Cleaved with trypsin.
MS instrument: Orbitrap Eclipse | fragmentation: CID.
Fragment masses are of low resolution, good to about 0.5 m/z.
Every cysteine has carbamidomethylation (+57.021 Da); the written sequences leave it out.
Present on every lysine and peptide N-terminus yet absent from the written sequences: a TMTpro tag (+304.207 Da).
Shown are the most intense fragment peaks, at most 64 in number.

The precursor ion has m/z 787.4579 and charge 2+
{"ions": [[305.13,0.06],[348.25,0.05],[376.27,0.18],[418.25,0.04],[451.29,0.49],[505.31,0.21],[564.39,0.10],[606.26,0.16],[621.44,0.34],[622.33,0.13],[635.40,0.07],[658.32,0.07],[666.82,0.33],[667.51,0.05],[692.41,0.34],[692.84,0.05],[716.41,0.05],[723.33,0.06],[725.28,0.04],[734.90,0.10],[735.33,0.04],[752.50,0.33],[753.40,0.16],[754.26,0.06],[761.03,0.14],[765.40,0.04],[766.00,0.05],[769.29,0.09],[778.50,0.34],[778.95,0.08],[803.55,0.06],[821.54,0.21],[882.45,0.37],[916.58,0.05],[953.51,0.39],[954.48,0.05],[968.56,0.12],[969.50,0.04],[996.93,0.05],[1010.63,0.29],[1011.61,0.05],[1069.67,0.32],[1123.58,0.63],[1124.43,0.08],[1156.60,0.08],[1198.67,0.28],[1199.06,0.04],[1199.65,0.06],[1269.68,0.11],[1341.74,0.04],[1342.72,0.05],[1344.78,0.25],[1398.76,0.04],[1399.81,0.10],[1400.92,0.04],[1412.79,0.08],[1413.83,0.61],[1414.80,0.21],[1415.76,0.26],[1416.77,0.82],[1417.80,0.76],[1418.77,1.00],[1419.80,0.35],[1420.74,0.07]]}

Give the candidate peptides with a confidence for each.
- AETFEAGIK, firm, 99%

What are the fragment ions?
1123.58 b8 | 451.29 y1 | 953.51 b6 | 882.45 b5 | 621.44 y3 | 692.41 y4 | 778.50 precursor-H2O++ | 1069.67 y7 | 1010.63 b7 | 1198.67 y8 | 505.31 b2 | 821.54 y5 | 376.27 b1 | 606.26 b3 | 622.33 y3 iso1 | 968.56 y6 | 564.39 y2 | 1124.43 b8 iso1 | 803.55 y5-H2O | 1011.61 b7 iso1 | 954.48 b6 iso1 | 348.25 a1 | 969.50 y6 iso1 | 735.33 b4-H2O

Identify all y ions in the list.
y1, y2, y3, y4, y5, y6, y7 and y8.

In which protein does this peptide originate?
Large ribosomal subunit protein uL3 (rplC, A0A291QEC9), residues 102 to 110.

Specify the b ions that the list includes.
b1, b2, b3, b5, b6, b7 and b8.